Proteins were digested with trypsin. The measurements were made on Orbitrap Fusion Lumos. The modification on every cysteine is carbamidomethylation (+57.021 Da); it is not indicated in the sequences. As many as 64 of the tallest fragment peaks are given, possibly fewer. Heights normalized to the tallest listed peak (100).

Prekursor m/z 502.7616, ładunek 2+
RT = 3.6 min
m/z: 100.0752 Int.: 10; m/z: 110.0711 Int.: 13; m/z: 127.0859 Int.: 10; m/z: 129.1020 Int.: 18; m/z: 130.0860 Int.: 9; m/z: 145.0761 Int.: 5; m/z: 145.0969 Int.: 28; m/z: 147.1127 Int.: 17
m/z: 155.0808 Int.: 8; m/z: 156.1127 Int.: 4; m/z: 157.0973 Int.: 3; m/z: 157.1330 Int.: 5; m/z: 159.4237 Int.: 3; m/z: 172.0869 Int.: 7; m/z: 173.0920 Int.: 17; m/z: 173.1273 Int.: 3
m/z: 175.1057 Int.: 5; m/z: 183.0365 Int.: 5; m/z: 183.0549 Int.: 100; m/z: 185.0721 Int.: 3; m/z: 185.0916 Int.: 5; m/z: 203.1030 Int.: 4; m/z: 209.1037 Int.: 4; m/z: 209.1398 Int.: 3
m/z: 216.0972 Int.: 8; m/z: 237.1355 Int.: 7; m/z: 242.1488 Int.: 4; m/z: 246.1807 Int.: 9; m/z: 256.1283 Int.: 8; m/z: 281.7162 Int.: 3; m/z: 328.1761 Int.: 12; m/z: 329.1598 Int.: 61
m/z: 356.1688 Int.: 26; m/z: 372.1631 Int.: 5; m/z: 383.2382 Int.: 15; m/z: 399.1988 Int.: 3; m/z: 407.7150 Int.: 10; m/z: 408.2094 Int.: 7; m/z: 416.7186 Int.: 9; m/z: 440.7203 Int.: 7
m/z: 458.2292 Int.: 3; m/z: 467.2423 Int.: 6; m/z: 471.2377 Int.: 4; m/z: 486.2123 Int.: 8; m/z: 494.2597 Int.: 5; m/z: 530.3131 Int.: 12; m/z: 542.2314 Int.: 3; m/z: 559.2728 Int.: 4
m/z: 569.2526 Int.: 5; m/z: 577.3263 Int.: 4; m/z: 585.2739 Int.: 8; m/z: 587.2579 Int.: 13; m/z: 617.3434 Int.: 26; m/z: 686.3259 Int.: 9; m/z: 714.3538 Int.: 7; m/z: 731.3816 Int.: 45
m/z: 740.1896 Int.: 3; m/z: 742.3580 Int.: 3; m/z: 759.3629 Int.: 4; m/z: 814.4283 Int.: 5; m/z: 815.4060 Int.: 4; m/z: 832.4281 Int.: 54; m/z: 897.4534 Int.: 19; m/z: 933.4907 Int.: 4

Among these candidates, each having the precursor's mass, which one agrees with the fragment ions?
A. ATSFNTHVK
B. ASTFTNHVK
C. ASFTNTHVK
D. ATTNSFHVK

ATTNSFHVK, labeled D.

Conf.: 0.99
Fragment assignments: y7 at 832.4281, y6 at 731.3816, a2 at 145.0969, y5 at 617.3434, y1-H2O at 129.1020, b2 at 173.0920, y1 at 147.1127, y3 at 383.2382, immonium H at 110.0711, y4 at 530.3131, y7-H2O^2+ at 407.7150, y2 at 246.1807, y7^2+ at 416.7186, y1-NH3 at 130.0860, int(TN) at 216.0972, b3-H2O at 256.1283, int(NSFH) at 486.2123, b2-H2O at 155.0808, y7-NH3^2+ at 408.2094, y6-NH3 at 714.3538, int(HV) at 237.1355, y8^2+ at 467.2423, int(TT-CO) at 175.1057, int(SFH) at 372.1631, int(TT-H2O) at 185.0916, y7-NH3 at 815.4060, int(TT) at 203.1030, int(SFHV) at 471.2377, int(HV-CO) at 209.1398